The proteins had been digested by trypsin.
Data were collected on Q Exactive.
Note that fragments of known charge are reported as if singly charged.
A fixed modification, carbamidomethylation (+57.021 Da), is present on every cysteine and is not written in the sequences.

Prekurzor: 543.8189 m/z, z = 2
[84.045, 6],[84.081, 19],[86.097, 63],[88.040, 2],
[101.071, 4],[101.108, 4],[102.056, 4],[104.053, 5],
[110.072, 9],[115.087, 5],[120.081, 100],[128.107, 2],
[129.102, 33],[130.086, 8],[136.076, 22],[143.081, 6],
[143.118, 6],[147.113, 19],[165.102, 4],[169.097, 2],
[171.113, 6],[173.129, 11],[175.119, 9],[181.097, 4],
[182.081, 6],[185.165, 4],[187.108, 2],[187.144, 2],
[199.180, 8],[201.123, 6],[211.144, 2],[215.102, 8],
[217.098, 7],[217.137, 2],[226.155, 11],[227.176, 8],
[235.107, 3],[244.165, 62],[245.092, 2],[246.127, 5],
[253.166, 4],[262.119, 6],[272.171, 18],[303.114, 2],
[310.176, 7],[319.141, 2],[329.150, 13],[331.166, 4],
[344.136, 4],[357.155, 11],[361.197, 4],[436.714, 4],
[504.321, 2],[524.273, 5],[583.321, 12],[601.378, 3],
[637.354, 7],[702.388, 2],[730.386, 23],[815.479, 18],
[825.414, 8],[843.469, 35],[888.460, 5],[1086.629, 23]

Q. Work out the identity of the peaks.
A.
84.081 imm. K-NH3
86.097 imm. L/I
88.040 imm. D
101.108 imm. K
120.081 imm. F
129.102 y1-H2O
130.086 y1-NH3
147.113 y1
211.144 int IP
226.155 y2-H2O
244.165 y2
253.166 b2-NH3
310.176 y5^2
504.321 y4
583.321 b5
702.388 y6-H2O
730.386 b6
815.479 a7
843.469 b7
1086.629 precursor

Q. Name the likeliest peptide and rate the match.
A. IRPTDFIPK, high, 98%

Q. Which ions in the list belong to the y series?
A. y1, y2, y4 and y5.

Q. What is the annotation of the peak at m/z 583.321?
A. m/z 583.321, ion b5, the first 5 residues (IRPTD), charge 1+.